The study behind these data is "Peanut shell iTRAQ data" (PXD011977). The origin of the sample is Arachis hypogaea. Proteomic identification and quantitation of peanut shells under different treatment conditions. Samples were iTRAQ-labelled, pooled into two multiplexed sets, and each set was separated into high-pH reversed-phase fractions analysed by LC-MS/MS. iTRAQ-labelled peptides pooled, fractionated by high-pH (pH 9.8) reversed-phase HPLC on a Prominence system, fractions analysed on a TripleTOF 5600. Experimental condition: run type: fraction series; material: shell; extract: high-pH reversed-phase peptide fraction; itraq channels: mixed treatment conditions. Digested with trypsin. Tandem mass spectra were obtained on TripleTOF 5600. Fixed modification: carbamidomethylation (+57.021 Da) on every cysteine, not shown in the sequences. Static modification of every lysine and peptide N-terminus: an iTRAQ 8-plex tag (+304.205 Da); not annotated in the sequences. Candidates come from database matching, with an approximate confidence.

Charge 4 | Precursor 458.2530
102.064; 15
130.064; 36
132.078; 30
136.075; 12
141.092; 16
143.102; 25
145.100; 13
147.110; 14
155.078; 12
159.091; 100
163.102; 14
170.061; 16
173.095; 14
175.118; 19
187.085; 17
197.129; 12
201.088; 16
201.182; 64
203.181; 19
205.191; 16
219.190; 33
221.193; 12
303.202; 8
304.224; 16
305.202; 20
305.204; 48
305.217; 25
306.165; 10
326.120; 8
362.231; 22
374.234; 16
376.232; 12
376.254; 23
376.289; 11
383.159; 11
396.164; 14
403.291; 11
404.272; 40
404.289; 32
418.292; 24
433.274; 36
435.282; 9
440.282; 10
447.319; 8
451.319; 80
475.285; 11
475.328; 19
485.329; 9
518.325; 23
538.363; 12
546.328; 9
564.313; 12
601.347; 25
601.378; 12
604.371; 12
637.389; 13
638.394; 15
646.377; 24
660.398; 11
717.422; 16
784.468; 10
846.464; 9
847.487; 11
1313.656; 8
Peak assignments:
| m/z | ion |
|---|---|
| 451.319 | y_1 |
| 784.468 | y_3 |
| 518.325 | b_2 |
| 717.422 | b_4 |
| 846.464 | b_5 |
| 376.289 | a_1 |
| 159.091 | imm W |
Hits: {"VNQAEAEFWK": "99%"}
Modified residues: only the fixed ones; Chemical formula: C70[13C]14H128N20[15N]2O23; Calculated mass: 1828.9933 Da; Precursor error: -5.7 ppm; Intensity explained: 19%; Bond coverage: 5 of 9; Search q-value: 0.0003; Neutral mass: 1828.983 Da; Order not fixed by the main ion series: V1-N2, Q3-A4, A6-E7, F8-W9